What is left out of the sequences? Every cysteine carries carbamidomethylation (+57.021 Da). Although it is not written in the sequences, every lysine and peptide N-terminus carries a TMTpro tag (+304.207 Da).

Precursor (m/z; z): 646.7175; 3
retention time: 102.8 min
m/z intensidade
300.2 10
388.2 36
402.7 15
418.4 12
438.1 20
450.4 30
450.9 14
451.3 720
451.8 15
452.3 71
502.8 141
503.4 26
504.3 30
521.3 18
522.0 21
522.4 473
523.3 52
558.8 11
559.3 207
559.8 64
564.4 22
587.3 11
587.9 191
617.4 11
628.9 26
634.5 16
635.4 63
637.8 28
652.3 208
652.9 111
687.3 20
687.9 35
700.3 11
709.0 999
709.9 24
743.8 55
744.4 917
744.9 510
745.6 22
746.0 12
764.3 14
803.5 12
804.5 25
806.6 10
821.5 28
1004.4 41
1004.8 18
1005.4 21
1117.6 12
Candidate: ISDALAELGELAK (confidence 0.99)
Modifications: only the fixed ones | Calculated mass: 1937.1330 Da | Precursor error: -1.2 ppm | Share of listed intensity explained: 70% | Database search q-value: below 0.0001 | Species: Streptomyces formicae
Peaks accounted for:
- y1, 451.3
- b7++, 502.8
- y2-H2O, 504.3
- y2, 522.4
- b9++, 587.9
- y3, 635.4
- b10++, 652.3
- b11++, 709.0
- b12++, 744.4
- y5, 821.5
- b7, 1004.4
- b8, 1117.6

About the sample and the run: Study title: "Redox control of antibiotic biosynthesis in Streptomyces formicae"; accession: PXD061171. Sample: Streptomyces formicae. Recorded for this sample: material: whole-cell biomass; medium: SFM agar; time: 5 days growth. Proteolysis was carried out with trypsin. The instrument in this experiment was Orbitrap Eclipse; ions were fragmented by CID. Fragment tolerance: 0.5 m/z.